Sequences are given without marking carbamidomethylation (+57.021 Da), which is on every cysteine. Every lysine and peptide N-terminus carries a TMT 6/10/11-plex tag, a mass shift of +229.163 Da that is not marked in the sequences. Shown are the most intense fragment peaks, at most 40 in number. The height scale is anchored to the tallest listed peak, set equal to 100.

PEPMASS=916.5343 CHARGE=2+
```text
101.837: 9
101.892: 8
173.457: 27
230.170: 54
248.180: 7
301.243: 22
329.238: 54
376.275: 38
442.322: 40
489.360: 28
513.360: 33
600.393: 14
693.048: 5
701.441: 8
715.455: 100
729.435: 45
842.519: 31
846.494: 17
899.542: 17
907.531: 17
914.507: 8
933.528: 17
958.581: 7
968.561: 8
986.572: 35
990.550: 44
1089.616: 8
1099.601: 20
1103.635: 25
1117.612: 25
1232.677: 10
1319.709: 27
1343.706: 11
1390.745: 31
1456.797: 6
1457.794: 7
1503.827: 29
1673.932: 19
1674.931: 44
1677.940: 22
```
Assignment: VIASELGSMPELK (99%)
Modifications: only the fixed ones
Molecular formula: C76[13C]8H144N16[15N]2O24S
Calculated monoisotopic mass: 1831.0531 Da
Bonds covered: 11 of 12
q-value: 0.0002
Measured neutral mass: 1831.054 Da
Order not fixed by the main ion series: P10-E11
Marked peaks:
```text
101.837: 9 <unknown>
101.892: 8 <unknown>
173.457: 27 <unknown>
230.170: 54 <intact tag>
248.180: 7 <unknown>
301.243: 22 <a1>
329.238: 54 <b1>
376.275: 38 <y1>
442.322: 40 <b2>
489.360: 28 <y2>
513.360: 33 <b3>
600.393: 14 <b4>
693.048: 5 <unknown>
701.441: 8 <a5>
715.455: 100 <y4>
729.435: 45 <b5>
842.519: 31 <b6>
846.494: 17 <y5>
899.542: 17 <b7>
907.531: 17 <precursor-H2O²⁺>
914.507: 8 <unknown>
933.528: 17 <y6>
958.581: 7 <a8>
968.561: 8 <b8-H2O>
986.572: 35 <b8>
990.550: 44 <y7>
1089.616: 8 <a9>
1099.601: 20 <b9-H2O>
1103.635: 25 <y8>
1117.612: 25 <b9>
1232.677: 10 <y9>
1319.709: 27 <y10>
1343.706: 11 <b11>
1390.745: 31 <y11>
1456.797: 6 <b12>
1457.794: 7 <b12 13C>
1503.827: 29 <y12>
1673.932: 19 <unknown>
1674.931: 44 <unknown>
1677.940: 22 <unknown>
```

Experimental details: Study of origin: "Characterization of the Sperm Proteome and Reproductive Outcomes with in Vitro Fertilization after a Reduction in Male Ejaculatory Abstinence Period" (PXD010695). The sample was obtained from Homo sapiens. Recorded for this sample: material: sperm from semen; clinical group: normal. The proteins underwent trypsin digestion. MS instrument: Orbitrap Fusion | fragmentation: HCD.